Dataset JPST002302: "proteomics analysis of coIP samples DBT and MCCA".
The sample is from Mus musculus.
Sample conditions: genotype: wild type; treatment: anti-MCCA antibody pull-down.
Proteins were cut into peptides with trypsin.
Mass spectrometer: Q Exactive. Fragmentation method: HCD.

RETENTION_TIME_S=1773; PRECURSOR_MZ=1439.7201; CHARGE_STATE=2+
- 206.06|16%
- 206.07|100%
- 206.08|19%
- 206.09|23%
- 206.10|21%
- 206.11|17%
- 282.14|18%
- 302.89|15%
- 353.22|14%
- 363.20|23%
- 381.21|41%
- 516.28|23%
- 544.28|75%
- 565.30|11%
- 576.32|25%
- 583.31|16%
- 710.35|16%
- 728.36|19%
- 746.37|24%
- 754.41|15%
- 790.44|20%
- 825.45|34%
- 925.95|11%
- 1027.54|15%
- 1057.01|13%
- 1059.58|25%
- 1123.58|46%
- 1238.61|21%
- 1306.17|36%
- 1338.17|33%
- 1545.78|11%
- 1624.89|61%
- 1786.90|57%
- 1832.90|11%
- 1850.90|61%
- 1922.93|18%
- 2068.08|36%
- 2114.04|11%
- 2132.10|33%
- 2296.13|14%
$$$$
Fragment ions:
* 282.14 = b_3-H2O
* 381.21 = int(PPSV)
* 544.28 = int(PPSVY)
* 565.30 = b_6-H2O
* 576.32 = y_5
* 583.31 = b_6
* 728.36 = b_7-H2O
* 746.37 = b_7
* 790.44 = y_7
* 925.95 = y_18 2+
* 1027.54 = b_10
* 1059.58 = y_10-CH4SO
* 1123.58 = y_10
* 1238.61 = y_11
* 1306.17 = y_26-CH4SO 2+
* 1338.17 = y_26 2+
* 1545.78 = y_15-CH4SO
* 1786.90 = y_18-CH4SO
* 1832.90 = y_18-H2O
* 1850.90 = y_18
* 2114.04 = y_21-H2O
Peptide call: TTPPSVYPLAPGSAAQTN[+0.9840]SM[+15.9949]VTLGC[+57.0215]LVK picked at isotope +1
Chance of being right: 90%
Molecular formula: C125H205N31O42S2
Monoisotopic mass: 2876.4300 Da
Intensity explained: 53%
Order not shown by the fragments: P3-V6, P8-A10, P11-T17, S19-V21, T22-L23, G24-K28